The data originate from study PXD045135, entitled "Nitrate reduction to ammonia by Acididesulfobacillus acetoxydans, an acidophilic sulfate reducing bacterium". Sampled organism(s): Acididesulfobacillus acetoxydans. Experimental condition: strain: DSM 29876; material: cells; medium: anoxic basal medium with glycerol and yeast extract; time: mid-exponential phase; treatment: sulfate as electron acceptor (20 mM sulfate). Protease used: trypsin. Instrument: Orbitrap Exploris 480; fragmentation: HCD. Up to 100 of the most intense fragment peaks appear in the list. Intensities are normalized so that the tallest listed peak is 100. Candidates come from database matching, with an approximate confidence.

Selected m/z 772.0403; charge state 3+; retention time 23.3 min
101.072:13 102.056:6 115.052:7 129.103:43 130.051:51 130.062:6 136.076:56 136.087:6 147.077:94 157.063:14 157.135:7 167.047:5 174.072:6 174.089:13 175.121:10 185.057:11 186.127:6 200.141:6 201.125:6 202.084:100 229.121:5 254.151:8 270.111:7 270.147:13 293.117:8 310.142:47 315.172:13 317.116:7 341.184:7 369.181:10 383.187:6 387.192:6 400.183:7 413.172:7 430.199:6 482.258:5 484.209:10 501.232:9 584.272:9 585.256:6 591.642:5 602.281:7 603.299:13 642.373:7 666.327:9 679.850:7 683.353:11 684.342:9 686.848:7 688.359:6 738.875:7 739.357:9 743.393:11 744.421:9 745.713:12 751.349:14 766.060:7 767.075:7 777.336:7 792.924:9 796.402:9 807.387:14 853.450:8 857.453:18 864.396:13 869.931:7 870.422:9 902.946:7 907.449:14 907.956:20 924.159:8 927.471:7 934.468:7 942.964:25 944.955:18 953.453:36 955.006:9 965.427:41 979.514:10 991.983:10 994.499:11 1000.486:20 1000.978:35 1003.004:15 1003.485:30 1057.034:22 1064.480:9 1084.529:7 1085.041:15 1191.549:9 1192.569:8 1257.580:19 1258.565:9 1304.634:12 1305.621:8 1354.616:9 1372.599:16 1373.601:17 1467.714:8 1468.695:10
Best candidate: SNLDATVLKDGYQNRDDVYQ (0.98)
Molecular formula: C98H152N28O37
Precursor mass error: +5.1 ppm
Explained intensity: 54%
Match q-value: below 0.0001
Protein's organism: Acididesulfobacillus acetoxydans
Precursor neutral mass: 2313.099 Da
Order taken from the database: S1-N2, L8-K9, G11-D17
Annotation: 101.072: imm. Q; 130.051: y1-NH3; 136.076: imm. Y; 147.077: y1; 174.089: a2; 185.057: b2-NH3; 201.125: internal-TV; 202.084: b2; 229.121: internal-LD; 293.117: y2-NH3; 310.142: y2; 315.172: b3; 387.192: internal-DATV; 413.172: b4-NH3; 430.199: b4; 484.209: b5-NH3; 501.232: b5; 584.272: b6-H2O; 585.256: b6-NH3; 602.281: b6; 683.353: b7-H2O; 807.387: y13++; 907.449: y15++; 907.956: y15++ iso1; 934.468: y16-NH3++; 942.964: y16++; 944.955: b17-NH3++; 953.453: b17++; 991.983: y17-NH3++; 994.499: b18-NH3++; 1000.486: y17++; 1003.004: b18++; 1057.034: y18++; 1084.529: b19++; 1257.580: y10; 1372.599: y11; 1373.601: y11 iso1